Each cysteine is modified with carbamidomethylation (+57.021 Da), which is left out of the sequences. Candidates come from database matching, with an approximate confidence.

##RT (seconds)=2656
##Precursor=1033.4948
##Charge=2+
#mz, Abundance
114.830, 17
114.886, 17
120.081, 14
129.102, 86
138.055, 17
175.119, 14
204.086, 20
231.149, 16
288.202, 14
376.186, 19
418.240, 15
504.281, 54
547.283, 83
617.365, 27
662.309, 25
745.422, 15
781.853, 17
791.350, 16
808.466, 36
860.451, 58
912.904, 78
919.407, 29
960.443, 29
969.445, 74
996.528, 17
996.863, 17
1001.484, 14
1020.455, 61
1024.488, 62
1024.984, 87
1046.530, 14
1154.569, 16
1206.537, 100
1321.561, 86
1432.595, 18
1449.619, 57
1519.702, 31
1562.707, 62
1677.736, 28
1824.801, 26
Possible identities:
#1 KIFDLQDWTQEDERDK (high)
Modified residues: none
Monoisotopic mass: 2064.9752 Da
Backbone bonds with an ion: 14 of 15
Protein: Succinate--CoA ligase [ADP-forming] subunit beta, mitochondrial (SUCLA2, Q9P2R7)
Protein's organism: Homo sapiens
Observed mass: 2064.975 Da
Interpreted peaks: Imm-F at 120.08; y1-H2O+ at 129.10; internal-IFD at 376.19; y3+ at 418.24; b4+ at 504.28; y4+ at 547.28; b5+ at 617.37; y5+ at 662.31; b6+ at 745.42; y12++ at 781.85; y6+ at 791.35; b7+ at 860.45; y14++ at 912.90; y7+ at 919.41; b15++ at 960.44; y15++ at 969.45; y8+ at 1020.46; precursor-H2O++ at 1024.49; precursor-NH3++ at 1024.98; b8+ at 1046.53; y9+ at 1206.54; y10+ at 1321.56; y11-NH3+ at 1432.60; y11+ at 1449.62; b12+ at 1519.70; y12+ at 1562.71; y13+ at 1677.74; y14+ at 1824.80

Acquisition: The sample was obtained from Homo sapiens. Recorded for this sample: material: right atrium biopsy; clinical group: mitral valve regurgitation; fraction: 12. Cleaved with trypsin. Fragmentation by HCD; spectra measured on Q Exactive.